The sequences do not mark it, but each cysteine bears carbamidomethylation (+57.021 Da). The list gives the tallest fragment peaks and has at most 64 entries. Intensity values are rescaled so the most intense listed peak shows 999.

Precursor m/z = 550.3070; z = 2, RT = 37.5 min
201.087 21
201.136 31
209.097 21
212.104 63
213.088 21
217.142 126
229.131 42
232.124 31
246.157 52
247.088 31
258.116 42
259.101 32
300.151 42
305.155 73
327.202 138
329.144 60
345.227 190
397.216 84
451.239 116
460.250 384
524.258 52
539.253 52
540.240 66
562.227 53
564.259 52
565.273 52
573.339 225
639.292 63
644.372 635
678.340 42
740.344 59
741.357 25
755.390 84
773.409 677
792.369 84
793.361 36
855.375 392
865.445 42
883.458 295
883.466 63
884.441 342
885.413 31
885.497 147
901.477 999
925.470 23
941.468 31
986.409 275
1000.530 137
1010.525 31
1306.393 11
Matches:
* VVQEALDVAR, 0.99
Modifications: none; Calculated mass: 1098.6033 Da; Precursor error: -3.5 ppm; Explained intensity: 62%; Backbone bonds with an ion: 8 of 9; Observed mass: 1098.599 Da; Stretches of unproven order: A9-R10
Peak assignments:
- 201.087: int(EA)
- 229.131: y2-NH3
- 246.157: y2
- 327.202: b3
- 329.144: int(QEA)
- 345.227: y3
- 451.239: y8++
- 460.250: y4
- 573.339: y5
- 644.372: y6
- 755.390: b7
- 773.409: y7
- 883.466: y8-H2O
- 884.441: y8-NH3
- 901.477: y8
- 1000.530: y9

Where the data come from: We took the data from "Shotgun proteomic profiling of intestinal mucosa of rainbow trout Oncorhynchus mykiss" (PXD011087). Origin (species): Oncorhynchus mykiss. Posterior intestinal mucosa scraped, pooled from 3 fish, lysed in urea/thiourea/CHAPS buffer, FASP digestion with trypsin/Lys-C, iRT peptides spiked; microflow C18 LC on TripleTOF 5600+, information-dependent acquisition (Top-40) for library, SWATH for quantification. Sample details: material: posterior intestinal mucosa; treatment: Yersinia ruckeri biotype 2 (A7959-11) bath exposure; time: 3 days post exposure; extract: FASP tryptic digest. Digested with trypsin. The spectra were recorded on TripleTOF 5600.